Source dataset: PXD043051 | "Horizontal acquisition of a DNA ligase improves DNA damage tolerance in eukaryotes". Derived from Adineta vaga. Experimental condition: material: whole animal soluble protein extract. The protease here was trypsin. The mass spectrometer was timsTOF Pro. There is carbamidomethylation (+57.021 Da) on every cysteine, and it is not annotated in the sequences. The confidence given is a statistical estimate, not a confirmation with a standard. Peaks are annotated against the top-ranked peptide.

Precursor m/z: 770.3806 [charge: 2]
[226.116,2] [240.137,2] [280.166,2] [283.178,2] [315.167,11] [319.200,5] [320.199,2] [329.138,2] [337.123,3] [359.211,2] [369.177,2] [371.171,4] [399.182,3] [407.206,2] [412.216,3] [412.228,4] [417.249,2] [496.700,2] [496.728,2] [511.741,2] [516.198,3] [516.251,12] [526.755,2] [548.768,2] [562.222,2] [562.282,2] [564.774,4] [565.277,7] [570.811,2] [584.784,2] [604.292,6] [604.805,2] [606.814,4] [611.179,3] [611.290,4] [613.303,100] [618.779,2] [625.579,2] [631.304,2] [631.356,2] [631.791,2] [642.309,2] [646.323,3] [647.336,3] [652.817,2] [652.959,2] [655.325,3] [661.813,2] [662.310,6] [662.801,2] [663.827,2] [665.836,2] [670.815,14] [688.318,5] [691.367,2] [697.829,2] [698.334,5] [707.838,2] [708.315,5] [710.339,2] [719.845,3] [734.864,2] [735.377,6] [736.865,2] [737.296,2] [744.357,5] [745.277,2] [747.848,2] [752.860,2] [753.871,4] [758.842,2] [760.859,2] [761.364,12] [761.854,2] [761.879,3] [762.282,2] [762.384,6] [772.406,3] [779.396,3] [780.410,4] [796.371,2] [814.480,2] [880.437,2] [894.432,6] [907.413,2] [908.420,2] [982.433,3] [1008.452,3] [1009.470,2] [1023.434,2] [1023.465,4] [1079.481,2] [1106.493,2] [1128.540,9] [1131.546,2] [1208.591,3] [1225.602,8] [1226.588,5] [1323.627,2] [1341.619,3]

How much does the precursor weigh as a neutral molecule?
Take the m/z, subtract 1.00728, multiply what remains by 2, and you get 1538.747 Da.

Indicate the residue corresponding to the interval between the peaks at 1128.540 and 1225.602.
The gap is 97.062, which matches proline (P), residue mass 97.053.

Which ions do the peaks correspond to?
[(319.200, "y3"), (779.396, "y7"), (894.432, "y8"), (516.251, "y9^2+"), (1128.540, "y10"), (564.774, "y10^2+"), (1225.602, "y11"), (613.303, "y11^2+"), (670.815, "y12^2+"), (734.864, "y13^2+"), (315.167, "b3"), (412.216, "b4"), (646.323, "b6"), (761.364, "b7"), (908.420, "b8"), (511.741, "b9^2+"), (611.290, "b11^2+"), (661.813, "b12^2+"), (762.384, "y7-NH3"), (1208.591, "y11-NH3"), (604.292, "y11-H2O^2+"), (662.310, "y12-NH3^2+"), (652.817, "b12-H2O^2+"), (688.318, "b13-H2O^2+"), (880.437, "a8"), (761.879, "parent-NH3^2+"), (708.315, "internal PPHDFN")]

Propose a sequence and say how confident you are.
1. AKDPPHDFNAQTAK | 99%

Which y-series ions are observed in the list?
y3, y7, y8, y9, y10, y11, y12 and y13.

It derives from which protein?
Ubiquitin carboxyl-terminal hydrolase (EDS130_LOCUS7175, A0A815RV18, Adineta ricciae), residues 354 to 367 (other genes whose proteins hold it: 1).